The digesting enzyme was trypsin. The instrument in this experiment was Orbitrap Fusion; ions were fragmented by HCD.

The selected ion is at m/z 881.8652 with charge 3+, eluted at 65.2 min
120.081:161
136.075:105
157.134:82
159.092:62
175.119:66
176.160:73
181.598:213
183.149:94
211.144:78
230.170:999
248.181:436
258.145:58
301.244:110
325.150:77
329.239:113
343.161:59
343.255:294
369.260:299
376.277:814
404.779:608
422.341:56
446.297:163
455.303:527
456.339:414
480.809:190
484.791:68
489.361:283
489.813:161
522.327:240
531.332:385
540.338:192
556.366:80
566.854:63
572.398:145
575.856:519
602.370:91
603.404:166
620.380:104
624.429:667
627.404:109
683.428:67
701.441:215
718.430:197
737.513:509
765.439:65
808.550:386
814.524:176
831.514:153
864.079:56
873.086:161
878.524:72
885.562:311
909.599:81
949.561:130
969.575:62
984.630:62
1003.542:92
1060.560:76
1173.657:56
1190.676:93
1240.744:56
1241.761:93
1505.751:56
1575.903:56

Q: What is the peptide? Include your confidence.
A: (+229.16)-IIPAIATSTAAVSGLVALEM(+15.99)IK(+229.16) (confidence 99%)

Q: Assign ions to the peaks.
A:
376.277	y1
489.361	y2
765.439	y4
878.524	y5
949.561	y6
343.255	b1
456.339	b2
624.429	b4
737.513	b5
808.550	b6
909.599	b7
572.398	y3-64
701.441	y4-64
814.524	y5-64
885.562	y6-64
984.630	y7-64
1241.761	y10-64
258.145	internal-AVS
230.170	cleaved tag

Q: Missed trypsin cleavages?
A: The peptide contains none.

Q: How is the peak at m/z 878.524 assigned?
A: m/z 878.524 represents y5, namely the last 5 residues (LEMIK), charge 1+.

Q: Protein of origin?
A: Ubiquitin-like modifier activating enzyme 6 (Uba6, A0ABK0LTY5), residues 1154 to 1175.

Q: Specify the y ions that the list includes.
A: y1, y2, y4, y5 and y6.